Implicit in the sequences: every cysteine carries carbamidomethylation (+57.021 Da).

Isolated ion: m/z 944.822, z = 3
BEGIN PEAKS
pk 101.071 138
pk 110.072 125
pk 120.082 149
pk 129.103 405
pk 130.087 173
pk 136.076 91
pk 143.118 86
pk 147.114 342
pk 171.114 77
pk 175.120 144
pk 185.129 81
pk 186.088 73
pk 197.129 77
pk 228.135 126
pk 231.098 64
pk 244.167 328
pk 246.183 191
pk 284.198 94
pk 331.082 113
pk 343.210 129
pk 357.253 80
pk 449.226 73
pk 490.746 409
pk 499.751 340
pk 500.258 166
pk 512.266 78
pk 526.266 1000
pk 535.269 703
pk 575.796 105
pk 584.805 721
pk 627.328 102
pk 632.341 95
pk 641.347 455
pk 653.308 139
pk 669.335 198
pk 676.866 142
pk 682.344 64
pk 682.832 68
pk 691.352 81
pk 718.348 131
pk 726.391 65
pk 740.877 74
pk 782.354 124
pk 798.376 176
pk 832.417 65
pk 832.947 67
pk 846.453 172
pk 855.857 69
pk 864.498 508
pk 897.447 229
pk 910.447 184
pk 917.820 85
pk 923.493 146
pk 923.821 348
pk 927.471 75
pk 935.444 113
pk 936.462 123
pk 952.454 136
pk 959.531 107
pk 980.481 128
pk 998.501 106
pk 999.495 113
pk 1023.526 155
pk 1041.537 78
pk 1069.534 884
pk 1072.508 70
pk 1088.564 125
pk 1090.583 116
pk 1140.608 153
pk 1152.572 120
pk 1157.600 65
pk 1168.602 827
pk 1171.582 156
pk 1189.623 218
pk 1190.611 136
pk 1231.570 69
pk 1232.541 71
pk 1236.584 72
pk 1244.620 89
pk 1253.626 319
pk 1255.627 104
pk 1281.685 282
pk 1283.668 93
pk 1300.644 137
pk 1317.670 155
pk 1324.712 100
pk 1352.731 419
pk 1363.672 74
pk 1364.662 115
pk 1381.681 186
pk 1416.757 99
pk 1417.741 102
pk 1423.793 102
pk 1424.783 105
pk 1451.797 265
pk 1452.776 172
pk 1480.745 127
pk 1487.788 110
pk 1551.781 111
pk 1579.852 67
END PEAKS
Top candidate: no confident match

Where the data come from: The sample was taken from Homo sapiens. Recorded for this sample: material: sperm; extract: acid-extracted protamines, gel bands of protamine 1 and 2. The digestion used trypsin. Which instrument? Orbitrap Fusion Lumos.